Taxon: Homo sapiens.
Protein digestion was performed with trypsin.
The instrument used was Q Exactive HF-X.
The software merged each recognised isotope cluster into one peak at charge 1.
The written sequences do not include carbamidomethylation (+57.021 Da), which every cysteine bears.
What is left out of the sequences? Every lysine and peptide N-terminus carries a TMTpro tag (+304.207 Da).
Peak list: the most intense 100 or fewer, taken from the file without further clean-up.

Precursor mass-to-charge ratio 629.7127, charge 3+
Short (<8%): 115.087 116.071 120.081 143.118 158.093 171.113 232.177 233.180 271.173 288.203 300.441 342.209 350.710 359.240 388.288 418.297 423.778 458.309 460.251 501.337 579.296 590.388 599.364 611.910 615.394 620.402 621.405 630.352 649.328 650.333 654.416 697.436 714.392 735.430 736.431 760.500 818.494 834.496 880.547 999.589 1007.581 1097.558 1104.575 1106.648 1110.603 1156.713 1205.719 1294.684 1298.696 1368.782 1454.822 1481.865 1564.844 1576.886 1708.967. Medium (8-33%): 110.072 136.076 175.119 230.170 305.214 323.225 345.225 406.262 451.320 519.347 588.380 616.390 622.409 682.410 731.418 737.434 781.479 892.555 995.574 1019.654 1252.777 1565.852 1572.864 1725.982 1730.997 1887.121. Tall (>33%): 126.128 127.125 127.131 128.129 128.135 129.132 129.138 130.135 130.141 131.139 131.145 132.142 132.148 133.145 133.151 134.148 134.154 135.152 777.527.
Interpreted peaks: 126.128: reporter ion, 127.125: reporter ion, 127.131: reporter ion, 128.129: reporter ion, 128.135: reporter ion, 129.132: reporter ion, 129.138: reporter ion, 130.135: reporter ion, 130.141: reporter ion, 131.139: reporter ion, 131.145: reporter ion, 132.142: reporter ion, 132.148: reporter ion, 133.145: reporter ion, 133.151: reporter ion, 134.148: reporter ion, 134.154: reporter ion, 135.152: reporter ion, 136.076: imm(Y), 305.214: cleaved tag, 406.262: b1, 451.320: y1, 501.337: b2-H2O, 519.347: b2, 654.416: a3, 682.410: b3, 760.500: y4-NH3, 777.527: y4, 781.479: b4, 880.547: b5, 892.555: y5, 995.574: b6, 1007.581: y6, 1106.648: y7, 1110.603: b7, 1205.719: y8, 1368.782: y9, 1481.865: y10, 1887.121: precursor
Shortlist: {"TIYVVDN(deam)GLRK": 0.99}
PTMs: deamidation on N7
Chemical formula: C73[13C]14H145N17[15N]4O24
Calculated mass: 1886.1122 Da
Error: +2.1 ppm
Backbone bonds with an ion: 8 of 10
Organism: Homo sapiens
Precursor neutral mass: 1886.116 Da
Residues the ladder does not order: G8-R10